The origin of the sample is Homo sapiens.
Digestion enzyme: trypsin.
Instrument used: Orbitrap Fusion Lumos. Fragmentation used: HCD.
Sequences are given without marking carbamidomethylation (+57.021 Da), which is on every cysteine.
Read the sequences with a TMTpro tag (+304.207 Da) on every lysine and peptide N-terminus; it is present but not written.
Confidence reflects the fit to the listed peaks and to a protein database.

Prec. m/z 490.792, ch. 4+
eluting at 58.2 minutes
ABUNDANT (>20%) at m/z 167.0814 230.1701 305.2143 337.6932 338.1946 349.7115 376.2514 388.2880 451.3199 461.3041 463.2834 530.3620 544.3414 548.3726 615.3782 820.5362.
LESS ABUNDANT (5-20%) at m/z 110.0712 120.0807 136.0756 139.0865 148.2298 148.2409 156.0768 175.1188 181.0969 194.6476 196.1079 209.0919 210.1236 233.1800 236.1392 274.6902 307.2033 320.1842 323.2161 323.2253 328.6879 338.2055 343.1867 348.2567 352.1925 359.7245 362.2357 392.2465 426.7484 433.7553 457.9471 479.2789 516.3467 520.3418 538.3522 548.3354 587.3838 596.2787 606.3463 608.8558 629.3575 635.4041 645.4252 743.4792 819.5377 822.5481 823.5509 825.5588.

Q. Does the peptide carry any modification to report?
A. Yes. Modification(s): phosphorylation on T7.

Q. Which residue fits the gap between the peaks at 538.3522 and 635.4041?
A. That is a gap of 97.0519, so it matches proline (P) (residue mass 97.0528).

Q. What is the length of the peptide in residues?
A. 10 residues long.

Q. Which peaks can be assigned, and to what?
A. [(451.3199, "y1"), (538.3522, "y2"), (635.4041, "y3"), (376.2514, "b1"), (544.3414, "b3"), (615.3782, "b4"), (520.3418, "y2-H2O"), (359.7245, "y4-H3PO4++"), (348.2567, "a1"), (516.3467, "a3"), (587.3838, "a4"), (305.2143, "whole tag")]

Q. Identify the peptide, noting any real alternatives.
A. APAAPKT(ph)PSK
Probability: 99%
Alternative assignments: none in contention

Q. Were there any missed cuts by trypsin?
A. The enzyme failed to cut after K6, giving a count of 1.

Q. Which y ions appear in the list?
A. y1, y2 and y3.

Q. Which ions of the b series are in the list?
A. b1, b3 and b4.